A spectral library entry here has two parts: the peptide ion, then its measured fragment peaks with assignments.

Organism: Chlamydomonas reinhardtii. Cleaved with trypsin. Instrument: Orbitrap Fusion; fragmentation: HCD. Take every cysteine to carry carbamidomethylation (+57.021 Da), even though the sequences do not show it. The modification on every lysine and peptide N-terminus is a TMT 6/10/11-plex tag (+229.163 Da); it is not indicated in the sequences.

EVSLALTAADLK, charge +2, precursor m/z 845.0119
(120.080,10)
(136.076,29)
(169.097,10)
(173.474,34)
(230.170,63) tag ion
(264.087,14)
(301.205,22)
(331.217,14) a1
(359.213,41) b1
(376.276,80) y1
(430.249,12)
(448.232,13)
(458.279,27) b2
(462.153,15)
(489.361,100) y2
(531.297,17)
(545.314,38) b3
(588.318,18)
(601.389,50)
(604.390,46) y3
(612.395,36)
(640.391,12) b4-H2O
(658.398,43) b4
(660.337,21)
(675.427,29) y4
(703.392,12)
(717.471,28)
(719.398,10)
(720.389,11)
(729.441,67) b5
(742.395,30)
(746.467,23) y5
(761.415,11)
(830.559,14)
(836.017,30) prec-H2O 2+
(842.518,40) b6
(847.509,42) y6
(857.424,12)
(894.453,10)
(905.464,13)
(906.480,13)
(939.404,10)
(943.565,22) b7
(960.591,39) y7
(996.582,12) b8-H2O
(1014.592,13) b8
(1031.632,42) y8
(1034.506,35)
(1085.642,11) b9
(1144.716,14) y9
(1200.668,55) b10
(1205.713,10)
(1206.711,11)
(1231.751,40) y10
(1235.619,10)
(1293.651,10)
(1313.750,14) b11
(1330.825,26) y11
(1331.807,12)
(1361.624,10)
(1459.854,10)
(1531.898,34)
(1533.879,12)
(1534.890,24)
Reliability: 99%

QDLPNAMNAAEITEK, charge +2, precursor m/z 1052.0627
(116.893,3)
(116.949,6)
(116.959,3)
(117.005,3)
(138.054,3)
(173.149,3)
(173.460,3)
(173.479,11)
(176.159,3)
(204.086,5)
(212.103,3) internal PN
(230.170,33) tag ion
(248.181,3)
(283.139,3) internal PNA
(330.234,7) a1
(358.230,13) b1
(376.277,24) y1
(401.273,3)
(434.742,3)
(472.254,3)
(473.257,100) b2
(505.318,13) y2
(558.345,11) a3
(562.336,3)
(582.236,3)
(586.340,52) b3
(592.800,3)
(593.303,3)
(606.366,23) y3
(683.400,3) b4
(719.453,16) y4
(797.440,11) b5
(830.472,3) y5-H2O
(840.484,5) a6
(848.492,10) y5
(868.472,17) b6
(919.534,13) y6
(971.528,3)
(990.571,11) y7
(999.513,12) b7
(1030.047,3)
(1034.550,4)
(1043.058,8) prec-H2O 2+
(1043.554,31) prec-NH3 2+
(1087.569,3) y8-NH3
(1104.610,14) y8
(1113.552,11) b8
(1184.604,9) b9
(1235.650,13) y9
(1255.642,7) b10
(1256.625,5)
(1306.686,7) y10
(1367.625,3) b11-NH3
(1384.656,10) b11
(1385.690,7)
(1420.719,3) y11
(1421.726,4) y11 isotope
(1497.775,4) b12
(1500.773,3) y12-NH3
(1501.800,3)
(1517.790,27) y12
(1630.842,4) y13
(1631.878,3)
(1933.227,4)
Reliability: 99%

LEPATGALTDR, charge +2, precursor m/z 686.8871
(158.092,3) y1-NH3
(173.149,2)
(173.471,9)
(175.119,15) y1
(230.171,22) tag ion
(248.179,2)
(315.259,3) a1
(343.255,5) b1
(361.027,2)
(376.276,7)
(393.234,4)
(444.303,4) a2
(472.298,11) b2
(473.255,3)
(489.359,3)
(494.274,3)
(495.276,3)
(543.326,3)
(562.321,2)
(632.850,3)
(645.346,2)
(645.873,2)
(646.377,100)
(646.506,2)
(650.334,14)
(651.340,17)
(654.863,3)
(664.868,4)
(673.365,2)
(675.381,4)
(677.362,2)
(677.874,6) prec-H2O 2+
(720.366,10)
(721.371,19)
(759.393,6)
(798.448,3) b6
(819.497,4)
(830.440,7)
(841.497,2) a7
(869.487,4) b7
(871.501,8)
(877.448,2)
(878.441,3)
(901.474,17) y9
(949.485,3)
(954.564,3)
(958.492,3)
(979.484,4)
(982.577,3) b8
(991.548,2)
(1029.554,2)
(1030.515,5) y10
(1040.581,5)
(1041.561,3)
(1134.620,5)
(1136.630,7)
(1142.531,3)
(1143.591,3)
(1197.616,2)
(1198.647,8) b10
(1199.624,3)
(1214.575,12)
(1215.622,17)
(1219.662,5)
Reliability: 95%

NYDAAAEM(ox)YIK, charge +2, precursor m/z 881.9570
(146.060,2)
(173.469,3)
(219.078,1)
(230.170,9) tag ion
(237.088,1)
(316.219,2) a1
(344.214,4) b1
(376.276,9) y1
(444.303,1)
(479.280,3) a2
(489.359,3) y2
(507.276,2) b2
(514.738,1)
(515.241,1)
(570.339,3)
(622.305,15) b3
(652.427,2) y3
(690.346,2)
(693.343,5) b4
(735.464,4) y4-CH4SO
(747.365,1)
(764.381,7) b5
(806.942,2)
(821.930,1)
(835.417,5) b6
(840.956,3)
(841.451,6)
(849.463,8)
(849.960,100) prec-CH4SO 2+
(860.446,1)
(864.508,3) y5-CH4SO
(872.960,2) prec-H2O 2+
(873.458,3) prec-H2O 2+ isotope
(874.454,4)
(874.943,2)
(876.439,1)
(935.549,4)
(936.454,2)
(964.459,7) b7
(977.469,2)
(978.463,2)
(999.540,1) y6
(1006.582,3) y7-CH4SO
(1046.479,1)
(1047.497,4) b8-CH4SO
(1048.482,2)
(1077.617,7) y8-CH4SO
(1111.493,2) b8
(1137.500,2)
(1138.488,3)
(1141.612,2) y8
(1156.554,4)
(1192.650,3) y9-CH4SO
(1193.627,1)
(1210.558,3) b9-CH4SO
(1251.578,2)
(1274.548,1) b9
(1323.646,3) b10-CH4SO
(1355.696,2)
(1364.666,1)
(1469.753,2)
(1541.794,3)
(1543.812,5)
(1607.778,1)
Reliability: 99%

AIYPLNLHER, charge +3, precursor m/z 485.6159
(110.071,8) imm(H)
(112.113,9)
(120.081,3)
(136.076,26) imm(Y)
(155.081,4)
(157.134,24)
(173.476,12)
(175.119,17) y1
(183.149,5) internal PL-CO
(211.144,4) internal PL
(221.114,6) y3 2+
(223.145,5)
(225.123,9)
(230.170,16) tag ion
(240.171,30)
(248.181,6)
(267.109,3) internal HE
(268.166,53)
(277.655,3) y4 2+
(301.207,13) b1
(304.162,6) y2
(306.191,7)
(325.187,3) internal PLN
(337.706,3)
(366.167,3)
(376.276,39)
(381.251,5)
(386.297,6) a2
(414.292,49) b2
(424.196,4) y3-NH3
(439.748,3) y7 2+
(441.221,18) y3
(458.282,5)
(471.314,3)
(475.345,39)
(477.302,8)
(496.277,5)
(539.343,6)
(541.388,3)
(549.359,6) a3
(554.303,14) y4
(572.365,8)
(576.354,5)
(577.356,100) b3
(590.373,51)
(610.380,4)
(628.278,4)
(629.383,40)
(651.322,11) y5-NH3
(668.346,49) y5
(679.320,7)
(702.460,3)
(703.457,88)
(732.380,5)
(764.408,3) y6-NH3
(781.437,14) y6
(787.496,9) b5
(792.404,3)
(811.516,4)
(813.507,4)
(814.503,17)
(861.460,5) y7-NH3
(878.483,14) y7
(901.531,6) b6
Reliability: 99%

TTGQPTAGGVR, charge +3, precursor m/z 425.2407
(101.071,17) imm(Q)
(110.071,17)
(112.087,16) imm(R-NH3)
(115.086,18)
(116.070,17)
(136.076,16)
(155.081,16)
(158.093,22) y1-NH3
(171.113,15)
(173.149,13)
(173.464,17)
(173.483,21)
(175.119,79) y1
(198.626,13)
(230.170,100) tag ion
(247.130,16)
(248.180,40)
(257.162,16) y2-NH3
(264.986,17)
(274.188,15) y2
(309.225,13)
(314.183,13) y3-NH3
(321.204,12)
(329.189,12) y7 2+
(331.217,22) b1
(345.198,14)
(351.705,14)
(376.277,55)
(376.716,27)
(388.230,68) y4
(392.748,12)
(393.243,80)
(404.264,36)
(412.232,12)
(414.254,22) b2-H2O
(427.253,16)
(432.266,34) b2
(445.267,15)
(445.773,30)
(459.269,79) y5
(471.280,15) b3-H2O
(473.271,12)
(481.287,13)
(489.288,94) b3
(506.317,77)
(524.807,15)
(527.324,19)
(552.330,15)
(560.314,74) y6
(561.334,23)
(570.300,37)
(589.351,50) a4
(600.326,15) b4-NH3
(613.334,17)
(617.346,84) b4
(628.360,21)
(630.368,14)
(631.365,17)
(639.358,29) y7-H2O
(657.367,74) y7
(692.352,20)
(694.377,20)
(695.368,23)
(696.416,15)
Reliability: 99%